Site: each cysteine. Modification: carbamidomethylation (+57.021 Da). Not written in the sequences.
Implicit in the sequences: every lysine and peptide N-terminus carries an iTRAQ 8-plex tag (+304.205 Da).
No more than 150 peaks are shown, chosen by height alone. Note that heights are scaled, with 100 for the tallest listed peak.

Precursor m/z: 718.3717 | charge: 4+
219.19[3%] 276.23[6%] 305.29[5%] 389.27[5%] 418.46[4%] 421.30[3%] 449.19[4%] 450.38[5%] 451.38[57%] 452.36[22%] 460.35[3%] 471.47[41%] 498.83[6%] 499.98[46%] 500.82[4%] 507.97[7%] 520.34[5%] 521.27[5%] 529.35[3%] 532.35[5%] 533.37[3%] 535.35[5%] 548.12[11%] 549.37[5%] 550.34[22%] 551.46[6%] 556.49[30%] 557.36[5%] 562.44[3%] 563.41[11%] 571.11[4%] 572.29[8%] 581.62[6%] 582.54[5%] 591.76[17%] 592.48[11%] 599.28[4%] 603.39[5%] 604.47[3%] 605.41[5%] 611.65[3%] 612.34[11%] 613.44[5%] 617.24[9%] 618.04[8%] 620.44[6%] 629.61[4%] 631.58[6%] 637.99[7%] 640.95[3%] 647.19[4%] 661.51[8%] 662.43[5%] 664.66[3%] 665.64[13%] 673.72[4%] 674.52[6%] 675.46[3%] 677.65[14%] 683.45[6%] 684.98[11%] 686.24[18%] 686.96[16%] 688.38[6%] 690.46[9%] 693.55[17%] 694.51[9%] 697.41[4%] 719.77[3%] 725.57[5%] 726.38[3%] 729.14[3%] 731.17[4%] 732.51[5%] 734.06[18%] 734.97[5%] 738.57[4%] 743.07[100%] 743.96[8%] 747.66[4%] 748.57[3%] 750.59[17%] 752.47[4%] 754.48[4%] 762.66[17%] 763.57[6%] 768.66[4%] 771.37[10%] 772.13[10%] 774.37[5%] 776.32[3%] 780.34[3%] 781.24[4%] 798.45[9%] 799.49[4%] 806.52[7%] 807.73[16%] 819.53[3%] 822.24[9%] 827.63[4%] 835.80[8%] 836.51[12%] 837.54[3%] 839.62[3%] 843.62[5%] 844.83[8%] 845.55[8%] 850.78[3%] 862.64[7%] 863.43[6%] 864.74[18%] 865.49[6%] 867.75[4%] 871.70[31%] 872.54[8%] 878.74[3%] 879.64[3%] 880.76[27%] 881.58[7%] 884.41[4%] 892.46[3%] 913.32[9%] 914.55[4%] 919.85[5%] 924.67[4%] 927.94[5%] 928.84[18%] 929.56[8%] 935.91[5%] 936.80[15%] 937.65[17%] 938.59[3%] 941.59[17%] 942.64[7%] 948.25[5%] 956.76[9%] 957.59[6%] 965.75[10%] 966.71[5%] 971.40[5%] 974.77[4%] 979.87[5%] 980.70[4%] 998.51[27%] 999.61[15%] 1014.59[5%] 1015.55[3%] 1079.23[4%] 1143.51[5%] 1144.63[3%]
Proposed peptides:
  FCVSDTENNLGFALGPM[Oxidation]FVK, 0.99
Modified residues: oxidation on M17 | Elemental formula: C115[13C]14H200N30[15N]2O37S2 | Calculated mass: 2869.4604 Da | Precursor mass error: -0.9 ppm | Backbone bonds with an ion: 13 of 19 | From protein: Endothelin-converting enzyme 1 (Ece1, P42893) | Position in protein: 426-445 | Measured neutral mass: 2869.458 Da | Stretches of unproven order: F1-C2, V3-S4, D5-E7, F12-A13, P16-M17
Interpreted peaks:
y1: 451.38
y5²⁺: 471.47
y6²⁺: 499.98
y2: 550.34
y2 M+1: 551.46
y7²⁺: 556.49
b2: 612.34
b2 M+1: 613.44
y9²⁺: 665.64
a3: 683.45
y3: 697.41
b10-H2O²⁺: 734.06
b10²⁺: 743.07
y11²⁺: 750.59
b11²⁺: 771.37
b4: 798.45
b4 M+1: 799.49
y12²⁺: 807.73
y13²⁺: 864.74
b13-H2O²⁺: 871.70
b13²⁺: 880.76
y5: 941.59
y5 M+1: 942.64
b15²⁺: 965.75
y6: 998.51
y6 M+1: 999.61
b7: 1143.51
b7 M+1: 1144.63

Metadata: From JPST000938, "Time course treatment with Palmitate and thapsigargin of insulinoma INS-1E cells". organism=Rattus rattus. Recorded for this sample: material: INS-1E insulinoma cells; strain: INS-1E. Digest: trypsin. Note that the data were acquired on LTQ Orbitrap Velos with CID fragmentation. Low-resolution MS/MS; allow 0.5 m/z on fragment masses.